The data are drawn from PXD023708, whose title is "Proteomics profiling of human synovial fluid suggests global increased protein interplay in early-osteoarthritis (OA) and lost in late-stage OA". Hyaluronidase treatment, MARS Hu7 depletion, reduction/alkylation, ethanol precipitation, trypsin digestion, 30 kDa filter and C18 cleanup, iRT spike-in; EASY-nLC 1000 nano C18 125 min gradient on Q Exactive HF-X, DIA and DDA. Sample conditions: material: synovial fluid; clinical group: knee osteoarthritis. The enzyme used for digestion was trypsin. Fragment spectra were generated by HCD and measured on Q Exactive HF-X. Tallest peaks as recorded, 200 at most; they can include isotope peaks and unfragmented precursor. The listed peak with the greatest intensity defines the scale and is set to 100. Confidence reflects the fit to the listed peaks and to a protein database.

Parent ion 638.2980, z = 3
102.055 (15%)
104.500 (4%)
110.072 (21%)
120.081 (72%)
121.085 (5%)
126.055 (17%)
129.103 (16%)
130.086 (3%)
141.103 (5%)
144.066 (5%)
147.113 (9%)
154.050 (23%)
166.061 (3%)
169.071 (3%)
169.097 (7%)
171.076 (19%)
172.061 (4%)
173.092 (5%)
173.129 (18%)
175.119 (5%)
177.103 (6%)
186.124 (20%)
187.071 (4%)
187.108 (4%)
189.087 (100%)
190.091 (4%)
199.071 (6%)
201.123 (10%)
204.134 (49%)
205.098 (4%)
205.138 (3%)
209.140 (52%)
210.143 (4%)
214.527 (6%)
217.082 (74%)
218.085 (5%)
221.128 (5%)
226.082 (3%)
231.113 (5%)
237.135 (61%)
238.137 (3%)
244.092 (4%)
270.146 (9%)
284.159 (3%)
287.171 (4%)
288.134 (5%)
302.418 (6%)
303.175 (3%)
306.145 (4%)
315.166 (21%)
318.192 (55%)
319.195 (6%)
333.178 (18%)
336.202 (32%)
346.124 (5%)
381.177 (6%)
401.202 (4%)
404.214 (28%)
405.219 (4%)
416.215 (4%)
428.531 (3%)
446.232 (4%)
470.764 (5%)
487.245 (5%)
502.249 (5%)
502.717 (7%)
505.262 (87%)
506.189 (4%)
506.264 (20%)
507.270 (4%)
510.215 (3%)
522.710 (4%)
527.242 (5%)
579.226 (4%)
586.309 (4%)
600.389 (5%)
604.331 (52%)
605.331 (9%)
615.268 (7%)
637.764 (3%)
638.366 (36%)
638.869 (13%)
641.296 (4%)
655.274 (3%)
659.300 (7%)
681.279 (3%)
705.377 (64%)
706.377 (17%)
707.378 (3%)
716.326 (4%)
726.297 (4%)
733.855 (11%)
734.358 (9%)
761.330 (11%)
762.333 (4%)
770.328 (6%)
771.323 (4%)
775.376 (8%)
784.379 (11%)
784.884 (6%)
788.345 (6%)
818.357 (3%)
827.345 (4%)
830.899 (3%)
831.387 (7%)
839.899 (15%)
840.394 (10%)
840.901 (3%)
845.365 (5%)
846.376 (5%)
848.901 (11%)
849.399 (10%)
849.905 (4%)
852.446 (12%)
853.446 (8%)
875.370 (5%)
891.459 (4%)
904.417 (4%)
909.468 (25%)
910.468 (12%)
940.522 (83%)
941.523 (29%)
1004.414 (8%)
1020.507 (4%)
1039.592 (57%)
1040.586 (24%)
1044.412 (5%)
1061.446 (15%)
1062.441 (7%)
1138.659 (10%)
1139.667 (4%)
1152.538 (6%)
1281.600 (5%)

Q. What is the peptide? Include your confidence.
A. SEETK[Carbamidomethyl]ENEGFTVTAEGK [good, 90%]

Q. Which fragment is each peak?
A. imm(E) (102.055) | imm(F) (120.081) | imm(F)+i (121.085) | y(1)-18 (129.103) | y(1)-17 (130.086) | y(1) (147.113) | int. TA (173.092) | int. TV-28 (173.129) | int. GF-28 (177.103) | y(2)-18 (186.124) | int. EG (187.071) | y(2)-17 (187.108) | a(2) (189.087) | a(2)+i (190.091) | b(2)-18 (199.071) | int. TV (201.123) | y(2) (204.134) | int. GF (205.098) | y(2)+i (205.138) | b(2) (217.082) | b(2)+i (218.085) | int. EN-18 (226.082) | int. EN (244.092) | int. TK[Carbamidomethyl] (287.171) | int. GFT-18 (288.134) | int. GFT (306.145) | y(3)-18 (315.166) | y(3) (333.178) | b(3) (346.124) | b(6)^2 (381.177) | int. VTAE (401.202) | y(4) (404.214) | y(4)+i (405.219) | int. ETK[Carbamidomethyl] (416.215) | y(9)-18^2 (446.232) | y(5)-18 (487.245) | b(8)^2 (502.717) | y(5) (505.262) | y(5)+i (506.264) | y(5)+2i (507.270) | b(9)-17^2 (522.710) | y(6)-18 (586.309) | y(6) (604.331) | y(6)+i (605.331) | b(5)-17 (615.268) | y(12)^2 (641.296) | b(11)^2 (655.274) | y(7) (705.377) | y(7)+i (706.377) | y(7)+2i (707.378) | y(13)^2 (733.855) | y(13)^2+i (734.358) | b(6) (761.330) | b(6)+i (762.333) | y(14)-18^2 (775.376) | y(14)^2 (784.379) | y(14)^2+i (784.884) | y(15)-18^2 (839.899) | y(15)-18^2+i (840.394) | y(15)-18^2+2i (840.901) | y(15)^2 (848.901) | y(15)^2+i (849.399) | y(15)^2+2i (849.905) | y(8) (852.446) | y(8)+i (853.446) | b(7) (875.370) | y(9)-18 (891.459) | y(16)-18^2 (904.417) | y(9) (909.468) | y(9)+i (910.468) | b(8) (1004.414) | y(10)-18 (1020.507) | b(9)-17 (1044.412) | b(9) (1061.446) | b(9)+i (1062.441) | y(11) (1152.538) | y(12) (1281.600)

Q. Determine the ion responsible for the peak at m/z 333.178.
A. m/z 333.178: y(3), the last 3 residues (EGK), charge 1+.

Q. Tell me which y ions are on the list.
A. y1, y2, y3, y4, y5, y6, y7, y8, y9, y11, y12, y13, y14 and y15.

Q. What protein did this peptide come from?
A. Complement C3 (C3, P01024), residues 1321 to 1337.